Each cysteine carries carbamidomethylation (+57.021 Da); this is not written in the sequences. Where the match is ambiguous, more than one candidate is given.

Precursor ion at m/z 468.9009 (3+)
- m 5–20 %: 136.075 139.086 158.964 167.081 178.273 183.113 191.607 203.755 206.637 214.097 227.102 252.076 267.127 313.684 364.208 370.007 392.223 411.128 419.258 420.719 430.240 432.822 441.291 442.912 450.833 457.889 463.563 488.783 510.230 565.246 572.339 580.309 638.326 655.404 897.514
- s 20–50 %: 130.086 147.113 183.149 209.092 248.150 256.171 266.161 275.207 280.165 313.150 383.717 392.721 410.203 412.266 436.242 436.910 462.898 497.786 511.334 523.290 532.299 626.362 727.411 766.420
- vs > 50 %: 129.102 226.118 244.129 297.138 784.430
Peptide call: DKS[+79.9663]PIGTDVHKK
Certainty: confident
Other candidates: none close
Modifications: phosphorylation on S3 | Molecular formula: C57H98N17O22P | Mass error: -0.1 ppm | Matched intensity: 65% | Observed mass: 1403.681 Da | Order taken from the database: D1-K2
Fragment assignments: 147.113 is y_1, 275.207 is y_2, 412.266 is y_3, 206.637 is y_3^2, 511.334 is y_4, 256.171 is y_4^2, 626.362 is y_5, 313.684 is y_5^2, 727.411 is y_6, 364.208 is y_6^2, 784.430 is y_7, 392.721 is y_7^2, 897.514 is y_8, 497.786 is y_9^2, 244.129 is b_2, 411.128 is b_3, 129.102 is y_1-H2O, 130.086 is y_1-NH3, 766.420 is y_7-H2O, 383.717 is y_7-H2O^2, 488.783 is y_9-H2O^2, 532.299 is y_10-H3PO4^2, 226.118 is b_2-H2O, 227.102 is b_2-NH3, 313.150 is b_3-H3PO4, 410.203 is b_4-H3PO4, 523.290 is b_5-H3PO4, 580.309 is b_6-H3PO4, 436.242 is p-H3PO4^3, 462.898 is p-H2O^3, 266.161 is internal HK

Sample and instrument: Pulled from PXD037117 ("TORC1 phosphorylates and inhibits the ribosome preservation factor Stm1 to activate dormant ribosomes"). The study's record names Saccharomyces cerevisiae and Homo sapiens. Recorded for this sample: extract: phosphopeptides (Fe(III)-IMAC enrichment). Spectra from Orbitrap Fusion Lumos.